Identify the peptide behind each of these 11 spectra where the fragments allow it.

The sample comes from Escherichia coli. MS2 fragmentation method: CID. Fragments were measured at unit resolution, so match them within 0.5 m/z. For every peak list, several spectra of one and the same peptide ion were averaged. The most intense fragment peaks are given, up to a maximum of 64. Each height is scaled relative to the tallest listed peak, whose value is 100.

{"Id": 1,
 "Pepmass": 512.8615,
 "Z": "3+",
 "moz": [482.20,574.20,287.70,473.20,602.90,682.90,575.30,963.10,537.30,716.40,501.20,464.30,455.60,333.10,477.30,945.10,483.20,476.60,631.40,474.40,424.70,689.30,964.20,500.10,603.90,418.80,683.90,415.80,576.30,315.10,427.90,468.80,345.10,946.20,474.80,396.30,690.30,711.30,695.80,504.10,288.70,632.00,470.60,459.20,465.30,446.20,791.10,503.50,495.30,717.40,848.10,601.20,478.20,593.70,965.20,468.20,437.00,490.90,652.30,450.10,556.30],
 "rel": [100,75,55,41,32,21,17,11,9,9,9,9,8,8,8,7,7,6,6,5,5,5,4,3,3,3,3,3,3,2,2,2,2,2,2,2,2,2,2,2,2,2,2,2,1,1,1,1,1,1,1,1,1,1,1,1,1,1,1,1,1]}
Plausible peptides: {"DGC(+57.02)MHC(+57.02)SDPGC(+57.02)LK": "confident, 99%"}
Calculated monoisotopic mass: 1535.5625 Da
Assignments: 477.30 y_4, 574.20 y_5, 287.70 y_5^2+, 689.30 y_6, 345.10 y_6^2+, 537.30 y_9^2+, 602.90 y_10^2+, 682.90 y_11^2+, 455.60 y_11^3+, 333.10 b_3, 464.30 b_4, 424.70 b_7^2+, 963.10 b_8, 482.20 b_8^2+, 315.10 b_3-18, 415.80 b_7-18^2+, 473.20 b_8-18^2+, 465.30 b_4 M+1, 478.20 y_4 M+1, 575.30 y_5 M+1, 690.30 y_6 M+1, 964.20 b_8 M+1

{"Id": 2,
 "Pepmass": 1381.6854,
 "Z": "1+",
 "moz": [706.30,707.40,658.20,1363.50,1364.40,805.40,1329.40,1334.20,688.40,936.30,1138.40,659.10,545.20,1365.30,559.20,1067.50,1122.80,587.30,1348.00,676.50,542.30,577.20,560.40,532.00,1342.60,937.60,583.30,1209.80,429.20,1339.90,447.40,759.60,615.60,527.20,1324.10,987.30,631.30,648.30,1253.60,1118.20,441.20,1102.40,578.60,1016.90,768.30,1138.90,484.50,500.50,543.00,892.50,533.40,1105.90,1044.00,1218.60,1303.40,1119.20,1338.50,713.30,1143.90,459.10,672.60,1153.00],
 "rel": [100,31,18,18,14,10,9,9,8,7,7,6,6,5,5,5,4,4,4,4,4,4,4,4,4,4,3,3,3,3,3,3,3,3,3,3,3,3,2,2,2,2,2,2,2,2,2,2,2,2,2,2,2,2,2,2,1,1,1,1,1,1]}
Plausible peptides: {"ATAAMMVPFDSIK": "confident, 99%"}
Calculated monoisotopic mass: 1380.6781 Da
Assignments: 706.30 y_6, 805.40 y_7, 688.40 y_6-18, 658.20 b_7-18, 1363.50 p-18, 659.10 b_7-18 M+1, 707.40 y_6 M+1

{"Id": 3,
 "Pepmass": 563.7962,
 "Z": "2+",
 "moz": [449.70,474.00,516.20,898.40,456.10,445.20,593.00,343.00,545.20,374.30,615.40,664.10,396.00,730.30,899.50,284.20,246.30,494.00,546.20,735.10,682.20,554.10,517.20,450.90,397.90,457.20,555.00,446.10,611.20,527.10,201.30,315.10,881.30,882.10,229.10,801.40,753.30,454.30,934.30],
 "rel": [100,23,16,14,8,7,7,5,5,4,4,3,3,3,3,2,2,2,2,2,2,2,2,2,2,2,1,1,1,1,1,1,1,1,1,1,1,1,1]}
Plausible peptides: {"EVPADVAAQAR": "confident, 99%"}
Calculated monoisotopic mass: 1125.5778 Da
Assignments: 246.30 y_2, 374.30 y_3, 445.20 y_4, 516.20 y_5, 615.40 y_6, 730.30 y_7, 898.40 y_9, 449.70 y_9^2+, 494.00 b_5-18, 664.10 b_7-18, 446.10 y_4 M+1, 517.20 y_5 M+1, 899.50 y_9 M+1

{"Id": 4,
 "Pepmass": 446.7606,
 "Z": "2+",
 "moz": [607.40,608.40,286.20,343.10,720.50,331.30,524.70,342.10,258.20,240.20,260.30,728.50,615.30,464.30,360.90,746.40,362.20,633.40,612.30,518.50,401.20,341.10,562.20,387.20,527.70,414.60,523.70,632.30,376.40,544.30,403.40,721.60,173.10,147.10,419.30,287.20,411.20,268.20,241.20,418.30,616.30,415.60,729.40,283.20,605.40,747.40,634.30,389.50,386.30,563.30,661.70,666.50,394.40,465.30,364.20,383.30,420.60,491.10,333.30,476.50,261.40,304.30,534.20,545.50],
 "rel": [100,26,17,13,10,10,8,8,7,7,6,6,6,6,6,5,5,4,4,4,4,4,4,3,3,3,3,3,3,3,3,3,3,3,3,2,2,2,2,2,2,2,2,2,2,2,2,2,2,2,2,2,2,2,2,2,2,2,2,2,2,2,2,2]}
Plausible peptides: {"DGLYLALK": "confident, 99%"}
Calculated monoisotopic mass: 891.5066 Da
Assignments: 147.10 y_1, 260.30 y_2, 331.30 y_3, 607.40 y_5, 720.50 y_6, 173.10 b_2, 286.20 b_3, 633.40 b_6, 746.40 b_7, 268.20 b_3-18, 544.30 b_5-18, 615.30 b_6-18, 728.50 b_7-18, 258.20 a_3, 605.40 a_6, 608.40 y_5 M+1, 616.30 b_6-18 M+1, 634.30 b_6 M+1, 721.60 y_6 M+1, 729.40 b_7-18 M+1, 747.40 b_7 M+1

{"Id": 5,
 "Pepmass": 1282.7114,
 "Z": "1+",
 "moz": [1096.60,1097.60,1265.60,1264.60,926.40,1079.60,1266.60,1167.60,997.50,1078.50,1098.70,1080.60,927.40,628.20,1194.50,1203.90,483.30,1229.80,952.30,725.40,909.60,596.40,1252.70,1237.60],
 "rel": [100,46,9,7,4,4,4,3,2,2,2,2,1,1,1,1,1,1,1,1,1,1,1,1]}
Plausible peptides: {"ADVAPSNLAIVGR": "fairly confident, 90%"}
Calculated monoisotopic mass: 1281.7041 Da
Assignments: 926.40 y_9, 997.50 y_10, 1096.60 y_11, 1264.60 p-18, 1265.60 p-17, 927.40 y_9 M+1, 1097.60 y_11 M+1

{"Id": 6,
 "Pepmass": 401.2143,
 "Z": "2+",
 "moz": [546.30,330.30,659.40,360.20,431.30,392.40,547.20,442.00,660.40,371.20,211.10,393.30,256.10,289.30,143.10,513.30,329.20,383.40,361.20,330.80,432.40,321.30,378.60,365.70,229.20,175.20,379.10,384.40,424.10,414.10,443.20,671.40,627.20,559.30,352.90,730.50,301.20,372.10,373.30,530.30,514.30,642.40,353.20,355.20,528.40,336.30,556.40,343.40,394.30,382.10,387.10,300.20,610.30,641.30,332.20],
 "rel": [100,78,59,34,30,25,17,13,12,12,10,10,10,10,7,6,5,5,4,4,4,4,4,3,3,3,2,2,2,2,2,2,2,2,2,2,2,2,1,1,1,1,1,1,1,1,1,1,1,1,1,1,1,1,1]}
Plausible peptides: {"AAIDAANR": "confident, 99%"}
Calculated monoisotopic mass: 800.4141 Da
Assignments: 175.20 y_1, 289.30 y_2, 360.20 y_3, 431.30 y_4, 546.30 y_5, 659.40 y_6, 330.30 y_6^2+, 365.70 y_7^2+, 143.10 b_2, 256.10 b_3, 371.20 b_4, 513.30 b_6, 392.40 p-18^2+, 361.20 y_3 M+1, 372.10 b_4 M+1, 432.40 y_4 M+1, 514.30 b_6 M+1, 547.20 y_5 M+1, 660.40 y_6 M+1

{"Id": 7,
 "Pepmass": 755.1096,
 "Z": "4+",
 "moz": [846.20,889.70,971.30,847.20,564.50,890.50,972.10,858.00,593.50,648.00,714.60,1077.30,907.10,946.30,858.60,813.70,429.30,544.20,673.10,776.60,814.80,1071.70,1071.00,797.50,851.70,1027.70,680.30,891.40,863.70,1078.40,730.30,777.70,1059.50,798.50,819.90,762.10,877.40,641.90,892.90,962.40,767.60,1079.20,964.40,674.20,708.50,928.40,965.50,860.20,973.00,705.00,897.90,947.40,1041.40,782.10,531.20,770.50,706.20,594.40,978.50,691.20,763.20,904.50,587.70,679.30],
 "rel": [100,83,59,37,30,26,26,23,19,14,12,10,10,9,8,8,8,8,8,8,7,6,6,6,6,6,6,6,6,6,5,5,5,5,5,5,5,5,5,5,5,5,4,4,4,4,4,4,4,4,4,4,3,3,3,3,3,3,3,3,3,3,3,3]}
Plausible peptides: {"EGIM(+15.99)DEGESLYSPANIM(+15.99)LMHHVTAALR": "tentative, 60%", "EGIM(+15.99)DEGESLYSPANIMLM(+15.99)HHVTAALR": "tentative, 40%"}
Localization is not certain.
Assignments for the leading candidate: 531.20 y_5, 767.60 y_7, 904.50 y_8, 846.20 y_15^2+, 564.50 y_15^3+, 889.70 y_16^2+, 593.50 y_16^3+, 971.30 y_17^2+, 648.00 y_17^3+, 714.60 y_19^3+, 907.10 y_24^3+, 691.20 b_6, 877.40 b_8, 964.40 b_9, 1077.30 b_10, 429.30 b_4-18, 730.30 b_7-18, 946.30 b_9-18, 947.40 b_9-18 M+1, 1078.40 b_10 M+1

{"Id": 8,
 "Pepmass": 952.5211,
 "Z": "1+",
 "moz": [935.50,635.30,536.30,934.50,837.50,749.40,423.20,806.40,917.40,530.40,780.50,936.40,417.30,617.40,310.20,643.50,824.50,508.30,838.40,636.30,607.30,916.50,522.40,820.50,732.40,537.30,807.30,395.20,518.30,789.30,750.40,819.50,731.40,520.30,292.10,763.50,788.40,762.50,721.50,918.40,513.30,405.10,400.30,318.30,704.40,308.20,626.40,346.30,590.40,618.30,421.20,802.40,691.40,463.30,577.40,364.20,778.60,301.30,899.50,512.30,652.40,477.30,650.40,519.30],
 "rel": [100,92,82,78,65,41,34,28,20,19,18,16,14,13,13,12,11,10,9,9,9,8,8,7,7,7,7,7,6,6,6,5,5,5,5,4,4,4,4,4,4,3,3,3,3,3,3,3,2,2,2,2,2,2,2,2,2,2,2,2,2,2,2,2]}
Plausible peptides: {"DGHLIVNGK": "confident, 99%"}
Calculated monoisotopic mass: 951.5138 Da
Assignments: 417.30 y_4, 530.40 y_5, 643.50 y_6, 780.50 y_7, 837.50 y_8, 310.20 b_3, 423.20 b_4, 536.30 b_5, 635.30 b_6, 749.40 b_7, 806.40 b_8, 518.30 b_5-18, 617.40 b_6-18, 731.40 b_7-18, 788.40 b_8-18, 508.30 a_5, 607.30 a_6, 934.50 p-18, 935.50 p-17, 537.30 b_5 M+1, 618.30 b_6-18 M+1, 636.30 b_6 M+1, 750.40 b_7 M+1, 807.30 b_8 M+1, 838.40 y_8 M+1

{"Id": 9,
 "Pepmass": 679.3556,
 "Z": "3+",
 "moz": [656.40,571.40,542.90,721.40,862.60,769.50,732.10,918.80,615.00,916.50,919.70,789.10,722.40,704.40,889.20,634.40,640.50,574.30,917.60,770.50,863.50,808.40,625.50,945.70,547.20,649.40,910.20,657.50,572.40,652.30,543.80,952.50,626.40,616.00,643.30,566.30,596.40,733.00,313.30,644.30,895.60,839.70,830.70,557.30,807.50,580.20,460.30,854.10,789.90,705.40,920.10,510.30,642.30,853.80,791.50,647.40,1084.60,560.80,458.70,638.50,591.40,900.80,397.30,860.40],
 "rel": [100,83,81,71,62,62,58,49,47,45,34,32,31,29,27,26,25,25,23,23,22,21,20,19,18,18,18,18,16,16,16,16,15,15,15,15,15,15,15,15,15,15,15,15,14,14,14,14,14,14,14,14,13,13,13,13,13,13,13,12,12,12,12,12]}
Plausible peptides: {"AQIFNFSSGPAM(+15.99)LPAEVLK": "confident, 99%"}
Calculated monoisotopic mass: 2035.0448 Da
Assignments: 656.40 y_6, 769.50 y_7, 916.50 y_8, 1084.60 y_10, 542.90 y_10^2+, 571.40 y_11^2+, 615.00 y_12^2+, 732.10 y_14^2+, 789.10 y_15^2+, 862.60 y_16^2+, 918.80 y_17^2+, 460.30 b_4, 574.30 b_5, 721.40 b_6, 808.40 b_7, 952.50 b_9, 560.80 b_11^2+, 634.40 b_12^2+, 839.70 b_16^2+, 889.20 b_17^2+, 945.70 b_18^2+, 557.30 b_5-17, 657.50 y_6 M+1, 722.40 b_6 M+1, 770.50 y_7 M+1, 917.60 y_8 M+1

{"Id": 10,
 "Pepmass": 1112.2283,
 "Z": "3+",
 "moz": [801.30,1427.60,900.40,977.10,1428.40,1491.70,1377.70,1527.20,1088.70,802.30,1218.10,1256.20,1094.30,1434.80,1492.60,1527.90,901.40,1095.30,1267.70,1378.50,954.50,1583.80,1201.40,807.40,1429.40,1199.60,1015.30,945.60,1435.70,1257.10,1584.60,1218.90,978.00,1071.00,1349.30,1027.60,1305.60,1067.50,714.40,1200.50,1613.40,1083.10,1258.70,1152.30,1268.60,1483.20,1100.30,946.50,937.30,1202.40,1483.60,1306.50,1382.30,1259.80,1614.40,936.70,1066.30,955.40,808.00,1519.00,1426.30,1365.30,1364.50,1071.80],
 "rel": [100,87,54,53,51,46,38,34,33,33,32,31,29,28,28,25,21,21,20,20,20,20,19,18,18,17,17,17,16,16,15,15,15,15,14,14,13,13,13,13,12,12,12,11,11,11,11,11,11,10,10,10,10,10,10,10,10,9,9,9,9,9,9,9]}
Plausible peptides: {"APLANNGSVLEQSTPNKWPEWDVPGGQLTTK": "confident, 99%"}
Calculated monoisotopic mass: 3333.6630 Da
Assignments: 801.30 y_8, 900.40 y_9, 1015.30 y_10, 1201.40 y_11, 1427.60 y_13, 977.10 y_17^2+, 1027.60 y_18^2+, 1071.00 y_19^2+, 1199.60 y_21^2+, 1256.20 y_22^2+, 1305.60 y_23^2+, 1349.30 y_24^2+, 1377.70 y_25^2+, 1434.80 y_26^2+, 1491.70 y_27^2+, 1527.20 y_28^2+, 1583.80 y_29^2+, 1088.70 y_30^3+, 937.30 b_10, 1066.30 b_11, 954.50 b_18^2+, 1067.50 b_20^2+, 1218.10 b_22^2+, 1267.70 b_23^2+, 945.60 b_18-18^2+, 1258.70 b_23-18^2+, 714.40 y_13^2+ or y_19^3+, 807.40 y_14^2+ or b_9-17, 802.30 y_8 M+1, 901.40 y_9 M+1, 1202.40 y_11 M+1, 1428.40 y_13 M+1

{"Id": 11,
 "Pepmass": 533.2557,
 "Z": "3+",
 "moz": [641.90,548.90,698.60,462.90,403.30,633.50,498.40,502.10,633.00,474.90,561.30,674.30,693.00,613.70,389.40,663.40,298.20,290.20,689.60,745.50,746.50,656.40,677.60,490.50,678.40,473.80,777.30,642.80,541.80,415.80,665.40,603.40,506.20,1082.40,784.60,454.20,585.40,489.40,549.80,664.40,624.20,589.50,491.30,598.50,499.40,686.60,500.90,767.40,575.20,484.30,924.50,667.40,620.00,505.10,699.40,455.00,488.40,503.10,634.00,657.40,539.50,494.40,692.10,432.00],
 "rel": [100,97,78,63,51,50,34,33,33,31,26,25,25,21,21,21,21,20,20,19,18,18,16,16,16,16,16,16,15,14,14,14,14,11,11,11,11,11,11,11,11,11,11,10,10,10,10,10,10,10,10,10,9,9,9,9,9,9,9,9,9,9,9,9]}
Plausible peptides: {"DSLGETAFNM(+15.99)LLDR": "confident, 99%"}
Calculated monoisotopic mass: 1596.7454 Da
Assignments: 290.20 y_2, 403.30 y_3, 663.40 y_5, 777.30 y_6, 389.40 y_6^2+, 924.50 y_7, 462.90 y_7^2+, 498.40 y_8^2+, 548.90 y_9^2+, 641.90 y_11^2+, 698.60 y_12^2+, 603.40 b_6, 674.30 b_7, 1082.40 b_10, 541.80 b_10^2+, 598.50 b_11^2+, 633.00 y_11-18^2+, 298.20 b_3-18, 589.50 b_11-18^2+, 664.40 y_5 M+1